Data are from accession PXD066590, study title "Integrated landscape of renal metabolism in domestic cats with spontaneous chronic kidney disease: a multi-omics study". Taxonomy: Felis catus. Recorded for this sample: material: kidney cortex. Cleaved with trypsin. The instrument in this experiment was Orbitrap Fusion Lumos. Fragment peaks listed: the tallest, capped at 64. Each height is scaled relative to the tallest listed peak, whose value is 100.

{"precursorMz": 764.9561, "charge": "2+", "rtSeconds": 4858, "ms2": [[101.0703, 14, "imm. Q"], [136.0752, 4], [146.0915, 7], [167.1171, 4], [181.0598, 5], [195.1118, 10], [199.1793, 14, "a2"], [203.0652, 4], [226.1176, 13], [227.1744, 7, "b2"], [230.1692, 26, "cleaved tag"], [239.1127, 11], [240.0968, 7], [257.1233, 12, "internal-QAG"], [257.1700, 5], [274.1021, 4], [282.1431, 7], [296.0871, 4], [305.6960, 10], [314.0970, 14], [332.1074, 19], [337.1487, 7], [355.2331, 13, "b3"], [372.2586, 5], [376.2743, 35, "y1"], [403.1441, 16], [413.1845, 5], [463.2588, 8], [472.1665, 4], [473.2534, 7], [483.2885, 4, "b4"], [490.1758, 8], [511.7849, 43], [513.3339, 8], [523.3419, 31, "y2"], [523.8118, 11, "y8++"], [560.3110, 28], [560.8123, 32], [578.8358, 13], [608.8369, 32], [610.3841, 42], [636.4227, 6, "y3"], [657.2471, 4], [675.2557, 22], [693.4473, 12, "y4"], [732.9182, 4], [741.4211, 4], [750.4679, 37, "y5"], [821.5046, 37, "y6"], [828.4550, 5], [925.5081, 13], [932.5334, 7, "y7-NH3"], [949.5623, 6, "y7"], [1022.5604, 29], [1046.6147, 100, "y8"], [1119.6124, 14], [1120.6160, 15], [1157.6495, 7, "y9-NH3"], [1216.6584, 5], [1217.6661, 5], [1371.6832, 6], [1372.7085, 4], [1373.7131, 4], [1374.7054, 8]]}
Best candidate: LLQQPQAGGIFK[+229.1629] - 99%
Modified residues: a TMT 6/10/11-plex tag on K12 | Elemental formula: C68[13C]4H118N17[15N]O18 | Mass error: +0.0 ppm | Explained intensity: 42% | Bonds covered: 10 of 11 | Source protein: Regucalcin (RGN, A0ABI7W8U4) | Location: 358-369 | Order taken from the database: none